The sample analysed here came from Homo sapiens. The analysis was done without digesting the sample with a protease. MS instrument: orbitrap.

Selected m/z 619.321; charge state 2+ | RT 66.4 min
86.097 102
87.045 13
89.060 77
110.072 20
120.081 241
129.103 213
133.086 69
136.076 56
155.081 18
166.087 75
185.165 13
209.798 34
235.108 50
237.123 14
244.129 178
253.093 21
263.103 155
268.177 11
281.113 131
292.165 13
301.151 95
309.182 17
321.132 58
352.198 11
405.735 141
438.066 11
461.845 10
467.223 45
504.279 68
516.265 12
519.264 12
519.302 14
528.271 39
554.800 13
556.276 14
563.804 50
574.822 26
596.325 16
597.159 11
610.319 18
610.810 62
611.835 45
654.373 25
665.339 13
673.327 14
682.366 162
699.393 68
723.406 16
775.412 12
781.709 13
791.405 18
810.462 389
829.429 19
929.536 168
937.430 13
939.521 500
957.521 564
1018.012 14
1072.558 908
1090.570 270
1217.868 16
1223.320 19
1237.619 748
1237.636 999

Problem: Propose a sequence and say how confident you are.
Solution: KRYAYKFDF [99%]

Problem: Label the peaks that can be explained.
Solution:
mz,ion
1237.636,precursor
1072.558,b8
957.521,b7
939.521,b7-18
810.462,b6
120.081,F immonium
929.536,a7
682.366,b5
263.103,y2-18
405.735,b6^2+
281.113,y2
166.087,y1
610.810,precursor-17^2+
136.076,Y immonium
235.108,int YA
528.271,b8-17^2+
654.373,a5
610.319,precursor-18^2+
519.302,b4
556.276,y4
665.339,b5-17
292.165,int YK
268.177,b2-17

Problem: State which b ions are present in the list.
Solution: b4, b5, b6, b7 and b8.

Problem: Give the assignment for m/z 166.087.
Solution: m/z: 166.087 | Ion: y1 | Description: the last residue (F), charge 1+

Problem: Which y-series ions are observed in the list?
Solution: y1, y2 and y4.